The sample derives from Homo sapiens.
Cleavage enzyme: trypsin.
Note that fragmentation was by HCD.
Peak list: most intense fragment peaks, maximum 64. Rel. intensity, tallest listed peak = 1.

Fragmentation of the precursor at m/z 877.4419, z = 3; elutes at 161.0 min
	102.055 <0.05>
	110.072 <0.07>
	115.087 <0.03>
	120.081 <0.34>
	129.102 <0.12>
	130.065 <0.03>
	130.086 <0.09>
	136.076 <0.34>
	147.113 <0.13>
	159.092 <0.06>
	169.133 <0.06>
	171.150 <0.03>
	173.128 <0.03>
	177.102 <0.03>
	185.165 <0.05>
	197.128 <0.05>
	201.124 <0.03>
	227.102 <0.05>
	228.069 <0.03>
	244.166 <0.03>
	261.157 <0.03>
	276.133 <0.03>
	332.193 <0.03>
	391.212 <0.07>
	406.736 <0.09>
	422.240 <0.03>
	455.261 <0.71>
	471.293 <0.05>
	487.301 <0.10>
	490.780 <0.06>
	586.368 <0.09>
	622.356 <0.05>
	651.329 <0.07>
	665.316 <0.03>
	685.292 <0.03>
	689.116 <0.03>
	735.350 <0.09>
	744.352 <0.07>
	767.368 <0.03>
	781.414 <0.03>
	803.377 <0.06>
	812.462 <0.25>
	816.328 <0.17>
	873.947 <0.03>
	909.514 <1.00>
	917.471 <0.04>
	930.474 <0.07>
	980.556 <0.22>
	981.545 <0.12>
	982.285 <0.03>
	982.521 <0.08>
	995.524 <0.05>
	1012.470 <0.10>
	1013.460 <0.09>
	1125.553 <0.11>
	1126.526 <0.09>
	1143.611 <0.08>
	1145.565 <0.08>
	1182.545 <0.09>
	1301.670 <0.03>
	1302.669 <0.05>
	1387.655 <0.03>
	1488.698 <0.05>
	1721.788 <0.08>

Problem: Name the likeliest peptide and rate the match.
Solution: LN[Deamidated]DGHFMPVLGFGTYAPPEVPRSK (0.99)

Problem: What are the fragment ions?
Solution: 909.514 y8, 455.261 y8++, 120.081 Imm-F, 136.076 Imm-Y, 812.462 y7, 980.556 y9, 816.328 b7, 147.113 y1, 129.102 y1-H2O, 1125.553 b10, 1012.470 b9, 487.301 y4, 735.350 b14-H2O++, 586.368 y5, 130.086 y1-NH3, 406.736 y7++, 1182.545 b11, 1721.788 b16, 1143.611 y10, 110.072 Imm-H, 744.352 b14++, 490.780 y9++, 169.133 internal PV-CO, 197.128 internal PV, 227.102 internal PE, 102.055 Imm-E, 1301.670 y12, 685.292 b6, 665.316 b12++, 201.124 a2

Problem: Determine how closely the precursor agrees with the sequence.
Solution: Calculated m/z 877.4406 implies an error of +1.5 ppm.